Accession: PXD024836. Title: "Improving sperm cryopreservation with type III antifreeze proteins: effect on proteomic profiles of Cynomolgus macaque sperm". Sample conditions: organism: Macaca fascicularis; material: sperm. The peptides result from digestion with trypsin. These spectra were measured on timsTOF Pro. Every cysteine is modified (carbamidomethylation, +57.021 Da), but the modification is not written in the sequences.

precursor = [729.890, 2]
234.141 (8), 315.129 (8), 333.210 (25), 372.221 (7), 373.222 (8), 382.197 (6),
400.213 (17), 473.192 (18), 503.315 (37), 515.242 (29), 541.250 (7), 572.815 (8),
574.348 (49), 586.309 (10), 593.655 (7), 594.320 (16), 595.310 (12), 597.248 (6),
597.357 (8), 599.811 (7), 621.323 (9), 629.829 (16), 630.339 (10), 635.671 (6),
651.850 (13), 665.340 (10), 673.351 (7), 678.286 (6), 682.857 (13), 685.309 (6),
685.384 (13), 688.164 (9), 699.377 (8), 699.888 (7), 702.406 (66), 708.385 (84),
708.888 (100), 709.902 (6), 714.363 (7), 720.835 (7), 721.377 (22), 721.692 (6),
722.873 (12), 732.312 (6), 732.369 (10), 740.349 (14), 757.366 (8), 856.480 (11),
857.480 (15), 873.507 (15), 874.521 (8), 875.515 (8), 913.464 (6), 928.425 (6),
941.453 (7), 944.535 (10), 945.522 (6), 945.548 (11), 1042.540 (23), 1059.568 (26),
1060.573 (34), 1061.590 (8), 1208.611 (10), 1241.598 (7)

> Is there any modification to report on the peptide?
Yes, this peptide carries carbamylation on K7.

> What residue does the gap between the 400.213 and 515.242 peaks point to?
Delta = 115.029; match: aspartate (D) (residue mass 115.027).

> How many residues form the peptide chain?
Peptide length = 14 residues.

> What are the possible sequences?
  ISAQDAK[Carbamyl]QAGLVSK [0.90]

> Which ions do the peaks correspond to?
234.141 y2; 333.210 y3; 503.315 y5; 574.348 y6; 702.406 y7; 873.507 y8; 944.535 y9; 1059.568 y10; 594.320 y11(2+); 629.829 y12(2+); 673.351 y13(2+); 400.213 b4; 515.242 b5; 757.366 b7; 685.384 y7-17; 856.480 y8-17; 1042.540 y10-17; 621.323 y12-17(2+); 740.349 b7-17; 1208.611 b12-17; 372.221 a4; 721.377 precursor-17(2+); 315.129 internal AQD

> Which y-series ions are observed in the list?
y2, y3, y5, y6, y7, y8, y9, y10, y11, y12 and y13.

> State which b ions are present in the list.
b4, b5 and b7.

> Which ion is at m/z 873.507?
You are looking at y8 at m/z 873.507, which corresponds to the last 8 residues (KQAGLVSK), charge 1+.